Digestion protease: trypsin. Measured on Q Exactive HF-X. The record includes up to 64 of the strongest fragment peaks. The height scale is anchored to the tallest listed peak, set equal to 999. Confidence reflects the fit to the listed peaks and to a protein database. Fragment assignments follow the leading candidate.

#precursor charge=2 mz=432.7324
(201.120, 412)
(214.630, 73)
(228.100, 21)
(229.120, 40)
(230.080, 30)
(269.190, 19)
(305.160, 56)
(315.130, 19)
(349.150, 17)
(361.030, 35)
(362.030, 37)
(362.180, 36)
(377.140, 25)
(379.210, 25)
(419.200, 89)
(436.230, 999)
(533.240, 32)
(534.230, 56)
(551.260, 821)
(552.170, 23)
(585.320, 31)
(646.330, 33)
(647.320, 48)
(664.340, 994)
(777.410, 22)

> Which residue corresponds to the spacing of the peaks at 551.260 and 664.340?
Between the peaks lies a gap of 113.080, matching leucine or isoleucine (L/I), for which the residue mass is 113.084.

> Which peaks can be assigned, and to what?
379.210 [y3 +GFR] | 436.230 [y4 +G] | 551.260 [y5 +D] | 664.340 [y6 +L] | 777.410 [y7 +L] | 201.120 [b2 +SL] | 305.160 [y2-NH3] | 362.180 [y3-NH3] | 419.200 [y4-NH3] | 533.240 [y5-H2O] | 534.230 [y5-NH3] | 646.330 [y6-H2O] | 647.320 [y6-NH3] | 229.120 [internal LD]

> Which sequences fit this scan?
SLLDGGFR [secure, 99%]